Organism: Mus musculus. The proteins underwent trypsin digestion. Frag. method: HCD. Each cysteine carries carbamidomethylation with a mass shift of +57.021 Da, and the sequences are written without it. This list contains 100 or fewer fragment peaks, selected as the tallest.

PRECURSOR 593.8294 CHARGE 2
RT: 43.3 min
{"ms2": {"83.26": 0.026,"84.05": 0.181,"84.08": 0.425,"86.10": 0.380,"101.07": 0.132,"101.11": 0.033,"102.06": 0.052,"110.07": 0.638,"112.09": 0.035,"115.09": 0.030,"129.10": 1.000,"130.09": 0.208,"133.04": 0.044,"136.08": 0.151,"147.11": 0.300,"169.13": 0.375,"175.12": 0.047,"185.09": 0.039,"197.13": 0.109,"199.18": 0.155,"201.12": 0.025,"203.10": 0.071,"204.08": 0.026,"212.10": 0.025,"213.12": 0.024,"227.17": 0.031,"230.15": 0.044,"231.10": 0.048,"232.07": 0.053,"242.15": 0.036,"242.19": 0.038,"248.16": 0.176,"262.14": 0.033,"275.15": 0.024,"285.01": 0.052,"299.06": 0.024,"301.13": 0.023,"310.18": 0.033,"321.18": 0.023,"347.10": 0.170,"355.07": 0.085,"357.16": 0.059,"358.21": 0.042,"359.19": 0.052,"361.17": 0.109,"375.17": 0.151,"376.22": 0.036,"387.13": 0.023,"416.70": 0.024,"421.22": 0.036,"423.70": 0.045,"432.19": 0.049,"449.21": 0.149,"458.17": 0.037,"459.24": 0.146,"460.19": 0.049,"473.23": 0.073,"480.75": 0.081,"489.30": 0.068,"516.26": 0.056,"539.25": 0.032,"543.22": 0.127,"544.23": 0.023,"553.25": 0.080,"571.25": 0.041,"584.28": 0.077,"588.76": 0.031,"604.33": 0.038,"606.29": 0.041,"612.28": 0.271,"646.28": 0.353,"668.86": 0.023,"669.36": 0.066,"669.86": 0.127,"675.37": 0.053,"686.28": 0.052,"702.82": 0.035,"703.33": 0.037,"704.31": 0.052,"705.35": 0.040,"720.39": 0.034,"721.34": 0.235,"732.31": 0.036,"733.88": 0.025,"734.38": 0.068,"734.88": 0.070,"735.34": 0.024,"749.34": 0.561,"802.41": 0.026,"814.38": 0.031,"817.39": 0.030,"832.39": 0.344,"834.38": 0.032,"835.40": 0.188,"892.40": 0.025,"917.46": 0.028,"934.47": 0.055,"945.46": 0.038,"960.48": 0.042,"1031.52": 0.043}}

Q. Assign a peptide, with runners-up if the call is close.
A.
#1 LLKPECALDK (prob. 0.99)

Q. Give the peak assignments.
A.
* 147.11 = y(1)
* 262.14 = y(2)
* 606.29 = y(5)
* 832.39 = y(7)
* 416.70 = y(7)^2
* 960.48 = y(8)
* 480.75 = y(8)^2
* 227.17 = b(2)
* 129.10 = y(1)-18
* 130.09 = y(1)-17
* 814.38 = y(7)-18
* 199.18 = a(2)
* 84.05 = imm(E-18)
* 84.08 = imm(K-17)
* 86.10 = imm(L/I)
* 101.11 = imm(K)
* 102.06 = imm(E)
* 133.04 = imm(C(cam))